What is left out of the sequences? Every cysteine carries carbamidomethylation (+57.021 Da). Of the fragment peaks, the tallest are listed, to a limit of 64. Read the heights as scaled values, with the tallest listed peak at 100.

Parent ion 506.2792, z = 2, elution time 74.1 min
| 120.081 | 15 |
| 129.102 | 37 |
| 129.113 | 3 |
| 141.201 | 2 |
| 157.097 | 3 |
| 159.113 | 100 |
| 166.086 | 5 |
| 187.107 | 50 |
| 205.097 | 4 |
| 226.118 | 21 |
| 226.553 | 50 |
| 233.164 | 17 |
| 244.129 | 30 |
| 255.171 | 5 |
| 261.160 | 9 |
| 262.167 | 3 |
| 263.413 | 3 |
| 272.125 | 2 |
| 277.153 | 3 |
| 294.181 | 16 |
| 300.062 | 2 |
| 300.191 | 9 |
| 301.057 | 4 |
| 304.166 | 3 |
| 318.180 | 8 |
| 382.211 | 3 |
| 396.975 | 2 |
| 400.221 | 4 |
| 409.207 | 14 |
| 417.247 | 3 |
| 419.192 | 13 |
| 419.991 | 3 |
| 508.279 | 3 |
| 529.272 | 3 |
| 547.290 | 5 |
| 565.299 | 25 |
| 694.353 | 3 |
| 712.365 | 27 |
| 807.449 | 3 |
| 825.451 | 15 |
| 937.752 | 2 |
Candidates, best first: {"SVIFGVDKF": "near certain, 99%"}
Elemental formula: C49H74N10O13
Calculated monoisotopic mass: 1010.5437 Da
Explained intensity: 79%
Cleavages seen: 7 of 8
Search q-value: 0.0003
Source protein: DUF3798 domain-containing protein (Ferpe_1690, H9UE05)
Location: 363-371
Neutral mass: 1010.544 Da
Residues the ladder does not order: S1-V2
Peak labels: 166.086: y1 | 294.181: y2 | 409.207: y3 | 508.279: y4 | 565.299: y5 | 712.365: y6 | 825.451: y7 | 187.107: b2 | 300.191: b3 | 277.153: y2-17 | 547.290: y5-18 | 694.353: y6-18 | 159.113: a2 | 129.102: internal-GV-28 | 157.097: internal-GV | 205.097: internal-FG | 233.164: internal-IF-28 | 244.129: internal-DK | 261.160: internal-IF | 272.125: internal-GVD | 304.166: internal-FGV | 318.180: internal-IFG | 400.221: internal-GVDK | 417.247: internal-VIFG | 419.192: internal-FGVD | 120.081: immonium F

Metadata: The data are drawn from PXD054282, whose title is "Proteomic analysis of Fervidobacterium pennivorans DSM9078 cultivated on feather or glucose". Material from Fervidobacterium pennivorans DSM 9078 was analysed. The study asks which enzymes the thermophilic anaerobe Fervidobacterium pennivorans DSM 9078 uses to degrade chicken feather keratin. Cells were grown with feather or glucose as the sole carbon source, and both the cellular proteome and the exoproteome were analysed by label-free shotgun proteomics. Sample details: strain: DSM 9078; genome: CP003260. Cleaved with trypsin. Instrument for these spectra: Orbitrap Exploris 480.